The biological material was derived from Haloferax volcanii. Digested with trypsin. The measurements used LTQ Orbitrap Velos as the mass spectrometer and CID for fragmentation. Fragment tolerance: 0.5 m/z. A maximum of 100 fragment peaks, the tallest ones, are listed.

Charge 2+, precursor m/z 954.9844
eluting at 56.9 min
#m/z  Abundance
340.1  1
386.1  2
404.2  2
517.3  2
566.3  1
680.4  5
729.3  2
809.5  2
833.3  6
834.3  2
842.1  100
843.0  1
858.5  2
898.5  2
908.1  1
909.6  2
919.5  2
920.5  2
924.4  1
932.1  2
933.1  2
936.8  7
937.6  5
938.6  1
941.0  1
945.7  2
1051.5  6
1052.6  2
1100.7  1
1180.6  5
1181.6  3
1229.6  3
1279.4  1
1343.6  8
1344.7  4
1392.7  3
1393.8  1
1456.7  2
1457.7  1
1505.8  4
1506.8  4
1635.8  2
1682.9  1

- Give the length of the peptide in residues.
  Residues: 15.

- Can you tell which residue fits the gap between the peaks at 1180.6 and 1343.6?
  The spacing comes out at 163.0. That corresponds to tyrosine (Y), residue mass 163.1.

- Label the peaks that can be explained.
  404.2 is y3 +EQK; 517.3 is y4 +I; 680.4 is y5 +Y; 809.5 is y6 +E; 1051.5 is y8 +NQ; 1180.6 is y9 +E; 1343.6 is y10 +Y; 1456.7 is y11 +L; 842.1 is y13^2+ +PE; 858.5 is b7; 1100.7 is b9 +NQ; 1229.6 is b10 +E; 1392.7 is b11 +Y; 1505.8 is b12 +I; 919.5 is y7-H2O; 1052.6 is y8 isotope; 1181.6 is y9 isotope; 1344.7 is y10 isotope; 1393.8 is b11 isotope; 1457.7 is y11 isotope; 1506.8 is b12 isotope

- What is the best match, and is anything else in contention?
  LLPELYENQEYIEQK 99%

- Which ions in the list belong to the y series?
  y3, y4, y5, y6, y8, y9, y10, y11 and y13.

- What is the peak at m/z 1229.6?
  The ion b10 gives the peak at m/z 1229.6; it corresponds to the first 10 residues (LLPELYENQE), charge 1+.